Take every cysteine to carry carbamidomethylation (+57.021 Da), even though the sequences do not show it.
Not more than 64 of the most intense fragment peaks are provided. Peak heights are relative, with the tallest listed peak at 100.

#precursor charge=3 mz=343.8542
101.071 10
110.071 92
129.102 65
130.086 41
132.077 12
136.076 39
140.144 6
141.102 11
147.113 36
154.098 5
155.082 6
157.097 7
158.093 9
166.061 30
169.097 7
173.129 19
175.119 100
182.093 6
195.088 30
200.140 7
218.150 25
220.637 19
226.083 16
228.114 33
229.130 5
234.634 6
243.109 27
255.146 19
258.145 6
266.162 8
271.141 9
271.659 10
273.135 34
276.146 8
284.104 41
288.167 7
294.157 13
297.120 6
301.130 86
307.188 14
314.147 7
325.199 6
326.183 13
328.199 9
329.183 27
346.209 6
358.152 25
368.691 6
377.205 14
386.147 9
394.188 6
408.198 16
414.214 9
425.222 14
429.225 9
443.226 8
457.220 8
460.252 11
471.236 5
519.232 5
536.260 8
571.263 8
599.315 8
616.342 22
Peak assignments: y1 +K at 147.113, y2 +A at 218.150, y3 +Q at 346.209, y4 +N at 460.252, y6 +GV at 616.342, y7^2+ +H at 377.205, b3 +LYH at 414.214, b4 +G at 471.236, y1-H2O at 129.102, y1-NH3 at 130.086, y2-H2O at 200.140, y3-H2O at 328.199, y3-NH3 at 329.183, y4-NH3 at 443.226, y6-NH3 at 599.315, y7-NH3^2+ at 368.691, int. GVN at 271.141, int. HGV at 294.157, int. NQA at 314.147, int. YHG at 358.152, int. HGVN at 408.198, int. YHGV at 457.220, Q immonium at 101.071, H immonium at 110.071, Y immonium at 136.076
Candidate sequences:
1. LYHGVNQAK (prob. 0.99)
Elemental formula: C46H72N14O13
Error: +0.4 ppm
Cleavages seen: 7 of 8
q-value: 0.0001
Protein: Outer membrane autotransporter barrel domain protein (HMPREF0397_1639, D5REK4)
Taxon: Fusobacterium nucleatum
Measured neutral mass: 1028.541 Da

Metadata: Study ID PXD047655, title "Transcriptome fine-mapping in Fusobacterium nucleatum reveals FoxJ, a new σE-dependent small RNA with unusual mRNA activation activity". The sample comes from Fusobacterium nucleatum subsp. nucleatum ATCC 23726. Proteolysis was carried out with trypsin. Instrument: Orbitrap Fusion; fragmentation: HCD.